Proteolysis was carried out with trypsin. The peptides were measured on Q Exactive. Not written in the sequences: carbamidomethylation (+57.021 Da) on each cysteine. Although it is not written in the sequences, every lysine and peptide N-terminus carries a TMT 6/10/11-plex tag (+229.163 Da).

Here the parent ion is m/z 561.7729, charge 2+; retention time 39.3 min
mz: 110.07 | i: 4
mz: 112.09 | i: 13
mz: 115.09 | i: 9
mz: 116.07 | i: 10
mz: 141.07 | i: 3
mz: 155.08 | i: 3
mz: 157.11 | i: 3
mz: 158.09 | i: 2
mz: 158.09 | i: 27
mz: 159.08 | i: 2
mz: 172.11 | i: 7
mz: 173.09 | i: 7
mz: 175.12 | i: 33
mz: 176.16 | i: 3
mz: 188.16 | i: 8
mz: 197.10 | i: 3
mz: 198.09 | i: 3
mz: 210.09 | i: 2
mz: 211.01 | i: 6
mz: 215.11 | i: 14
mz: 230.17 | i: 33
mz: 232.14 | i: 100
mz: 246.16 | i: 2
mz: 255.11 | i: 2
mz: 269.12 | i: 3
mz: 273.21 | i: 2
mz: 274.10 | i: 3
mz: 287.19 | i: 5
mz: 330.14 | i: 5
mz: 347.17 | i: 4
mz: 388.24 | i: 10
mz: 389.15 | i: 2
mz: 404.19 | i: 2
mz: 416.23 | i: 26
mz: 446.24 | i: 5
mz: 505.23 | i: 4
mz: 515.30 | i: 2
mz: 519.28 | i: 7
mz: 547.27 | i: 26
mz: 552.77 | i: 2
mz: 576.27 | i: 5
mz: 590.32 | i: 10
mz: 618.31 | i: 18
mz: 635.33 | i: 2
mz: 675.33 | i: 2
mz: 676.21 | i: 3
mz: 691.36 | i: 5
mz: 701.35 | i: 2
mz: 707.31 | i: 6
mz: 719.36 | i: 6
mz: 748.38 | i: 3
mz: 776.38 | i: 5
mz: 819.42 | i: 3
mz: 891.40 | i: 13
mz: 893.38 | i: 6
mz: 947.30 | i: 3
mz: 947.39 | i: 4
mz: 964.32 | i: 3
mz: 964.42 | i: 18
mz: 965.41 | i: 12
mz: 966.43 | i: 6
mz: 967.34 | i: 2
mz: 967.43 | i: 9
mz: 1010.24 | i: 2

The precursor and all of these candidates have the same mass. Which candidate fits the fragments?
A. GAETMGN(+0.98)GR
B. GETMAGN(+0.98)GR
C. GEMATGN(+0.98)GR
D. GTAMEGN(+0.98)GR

Choose C, GEMATGN(+0.98)GR.

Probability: 99%
Interpreted peaks:
ion	m/z
imm R-NH3	112.09
int(TG-H2O)	141.07
int(AT-H2O)	155.08
y1-H2O	157.11
y1-NH3	158.09
int(TG)	159.08
int(AT)	173.09
y1	175.12
y2-NH3	215.11
whole tag	230.17
y2	232.14
int(TGN(+0.98))	274.10
b1	287.19
y3-NH3	330.14
y3	347.17
a2	388.24
y4	404.19
b2	416.23
y5	505.23
a3	519.28
b3	547.27
precursor-H2O^2	552.77
y6	576.27
a4	590.32
b4	618.31
a5	691.36
b5-H2O	701.35
y7	707.31
b5	719.36
a6	748.38
b6	776.38
b7	891.40